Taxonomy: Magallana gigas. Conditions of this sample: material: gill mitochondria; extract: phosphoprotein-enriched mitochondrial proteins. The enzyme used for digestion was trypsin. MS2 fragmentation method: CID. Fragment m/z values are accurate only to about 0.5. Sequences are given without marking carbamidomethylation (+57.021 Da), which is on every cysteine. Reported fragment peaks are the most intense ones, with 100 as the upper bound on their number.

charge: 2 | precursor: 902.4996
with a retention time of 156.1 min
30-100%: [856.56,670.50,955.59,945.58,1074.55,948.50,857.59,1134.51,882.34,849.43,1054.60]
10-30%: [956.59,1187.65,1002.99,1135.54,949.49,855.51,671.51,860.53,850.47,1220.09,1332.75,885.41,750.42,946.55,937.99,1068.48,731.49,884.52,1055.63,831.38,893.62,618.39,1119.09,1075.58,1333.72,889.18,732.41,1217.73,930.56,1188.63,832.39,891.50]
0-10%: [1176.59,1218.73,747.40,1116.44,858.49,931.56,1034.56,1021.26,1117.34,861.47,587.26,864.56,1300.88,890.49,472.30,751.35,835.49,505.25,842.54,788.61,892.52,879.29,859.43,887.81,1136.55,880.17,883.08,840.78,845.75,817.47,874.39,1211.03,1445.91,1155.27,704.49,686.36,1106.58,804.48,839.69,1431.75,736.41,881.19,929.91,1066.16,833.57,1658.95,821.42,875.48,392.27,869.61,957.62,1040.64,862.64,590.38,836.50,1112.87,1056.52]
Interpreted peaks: 472.30 b5, 587.26 b6, 670.50 y6, 671.51 y6 isotope, 750.42 b7, 751.35 b7 isotope, 831.38 b8-H2O, 849.43 b8, 850.47 b8 isotope, 856.56 y7, 857.59 y7 isotope, 893.62 precursor-H2O++, 930.56 b9-H2O, 931.56 b9-H2O isotope, 948.50 b9, 949.49 b9 isotope, 955.59 y8, 956.59 y8 isotope, 1054.60 y9, 1055.63 y9 isotope, 1106.58 a10, 1134.51 b10, 1135.54 b10 isotope, 1217.73 y10, 1218.73 y10 isotope, 1332.75 y11, 1333.72 y11 isotope, 1431.75 b13, 1445.91 y12
Possible identities:
- SGDVIDYVVWPSLLLK [very high]
Modifications: none
Calculated mass: 1802.9818 Da
Share of listed intensity explained: 49%
Bond coverage: 8 of 15
Precursor neutral mass: 1802.985 Da
Stretches of unproven order: S1-V4, P11-L13, L14-K16